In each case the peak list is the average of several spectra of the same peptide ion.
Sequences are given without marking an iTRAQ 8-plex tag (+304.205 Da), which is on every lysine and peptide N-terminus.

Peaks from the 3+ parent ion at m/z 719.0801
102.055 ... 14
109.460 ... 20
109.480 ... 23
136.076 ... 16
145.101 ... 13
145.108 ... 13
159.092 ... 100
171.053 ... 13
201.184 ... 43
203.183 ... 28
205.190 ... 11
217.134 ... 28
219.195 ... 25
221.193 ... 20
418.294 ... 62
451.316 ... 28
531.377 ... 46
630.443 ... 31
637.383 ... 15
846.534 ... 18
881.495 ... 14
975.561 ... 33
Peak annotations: 102.055: Imm-E, 159.092: Imm-W, 418.294: b1, 451.316: y1, 531.377: b2, 630.443: b3, 637.383: y3, 881.495: y5, 975.561: b6
Proposed sequence: LLVSEELWPFGEK [99%]
PTMs: only the fixed ones
Elemental formula: C88[13C]14H159N21[15N]2O27
Calculated mass: 2154.2186 Da
Bond coverage: 7 of 12
Source protein: Phosphoenolpyruvate carboxylase 1 (PPC1, Q9MAH0)
Residues: 843-855
Protein's organism: Arabidopsis thaliana

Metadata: Organism of origin: Arabidopsis thaliana. Fragmented by HCD.